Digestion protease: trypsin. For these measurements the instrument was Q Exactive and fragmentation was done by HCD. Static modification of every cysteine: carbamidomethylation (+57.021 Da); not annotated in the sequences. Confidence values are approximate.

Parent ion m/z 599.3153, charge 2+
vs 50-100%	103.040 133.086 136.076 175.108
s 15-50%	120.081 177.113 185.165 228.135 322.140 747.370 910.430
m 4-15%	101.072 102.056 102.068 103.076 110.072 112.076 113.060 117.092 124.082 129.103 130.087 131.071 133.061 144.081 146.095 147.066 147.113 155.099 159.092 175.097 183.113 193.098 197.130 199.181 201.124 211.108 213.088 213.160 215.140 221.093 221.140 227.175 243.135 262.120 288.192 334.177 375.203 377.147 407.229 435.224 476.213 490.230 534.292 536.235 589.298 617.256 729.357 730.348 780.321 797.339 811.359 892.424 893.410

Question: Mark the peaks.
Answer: 175.108 [y2]; 288.192 [y3]; 228.135 [b2]; 375.203 [b3]; 490.230 [b4]; 589.298 [b5]; 747.370 [b7]; 910.430 [b8]; 211.108 [b2-17]; 729.357 [b7-18]; 730.348 [b7-17]; 892.424 [b8-18]; 893.410 [b8-17]; 322.140 [internal TGY]; 334.177 [internal GYI]; 377.147 [internal NFD]; 435.224 [internal TGYI]; 476.213 [internal NFDV]; 120.081 [imm. F]; 136.076 [imm. Y]

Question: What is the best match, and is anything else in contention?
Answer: INFDVTGYIVG - 99%

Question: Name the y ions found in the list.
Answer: y2 and y3.

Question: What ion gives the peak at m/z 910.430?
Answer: m/z 910.430 represents b8, namely the first 8 residues (INFDVTGY), charge 1+.

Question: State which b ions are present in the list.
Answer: b2, b3, b4, b5, b7 and b8.

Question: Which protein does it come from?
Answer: Myosin-10 (MYH10, P35580), residues 248 to 258; the same sequence is also encoded elsewhere (other genes: 1).